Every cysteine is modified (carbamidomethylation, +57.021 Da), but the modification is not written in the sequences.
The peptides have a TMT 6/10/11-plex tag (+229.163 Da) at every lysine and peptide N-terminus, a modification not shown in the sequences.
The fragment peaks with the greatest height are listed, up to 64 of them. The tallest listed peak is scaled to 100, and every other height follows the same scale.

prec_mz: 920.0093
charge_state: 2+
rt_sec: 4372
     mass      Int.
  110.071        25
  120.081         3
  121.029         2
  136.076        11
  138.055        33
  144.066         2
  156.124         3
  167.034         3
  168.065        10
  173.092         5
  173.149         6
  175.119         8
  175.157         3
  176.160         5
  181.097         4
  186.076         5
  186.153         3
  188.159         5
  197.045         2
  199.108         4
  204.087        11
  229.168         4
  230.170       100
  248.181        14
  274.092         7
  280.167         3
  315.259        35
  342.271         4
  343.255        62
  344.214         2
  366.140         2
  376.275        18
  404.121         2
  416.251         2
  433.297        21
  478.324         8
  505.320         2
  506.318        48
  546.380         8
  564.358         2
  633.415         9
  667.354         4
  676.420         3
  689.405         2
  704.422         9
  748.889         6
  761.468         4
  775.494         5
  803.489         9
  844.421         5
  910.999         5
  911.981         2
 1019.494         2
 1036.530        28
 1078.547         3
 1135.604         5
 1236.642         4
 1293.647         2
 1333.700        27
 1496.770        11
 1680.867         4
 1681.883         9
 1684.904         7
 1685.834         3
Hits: {"IYPTVN[Deamidated]CQSLGK": 0.98}
Formula: C76[13C]8H137N17[15N]2O24S; Theoretical neutral mass: 1838.0014 Da; Bond coverage: 10 of 11; Precursor neutral mass: 1838.004 Da; Residues the ladder does not order: N6-C7
Labelled peaks: cleaved tag = 230.17, b1 = 343.26, b2 = 506.32, a1 = 315.26, y7 = 1036.53, y10 = 1333.70, y2 = 433.30, y1 = 376.28, Y immonium = 136.08, y11 = 1496.77, b5 = 803.49, y4 = 633.42, b4 = 704.42, y3 = 546.38, a2 = 478.32, y11²⁺ = 748.89, a5 = 775.49, precursor-H2O²⁺ = 911.00, y8 = 1135.60, y5 = 761.47, int. PT-H2O = 181.10, y10²⁺ = 667.35, int. PT = 199.11, y9 = 1236.64, a4 = 676.42, b7 = 1078.55, b9 = 1293.65, y7-NH3 = 1019.49

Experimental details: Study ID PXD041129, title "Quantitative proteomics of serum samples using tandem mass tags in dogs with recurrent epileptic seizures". Biological source: Canis lupus. Serum proteins reduced, alkylated, acetone precipitated, trypsin digested, TMT six-plex labeled, combined with internal standard pool; nanoLC C18 120 min gradient, Q Exactive Plus DDA Top8. Recorded for this sample: material: serum. The enzyme used for digestion was trypsin.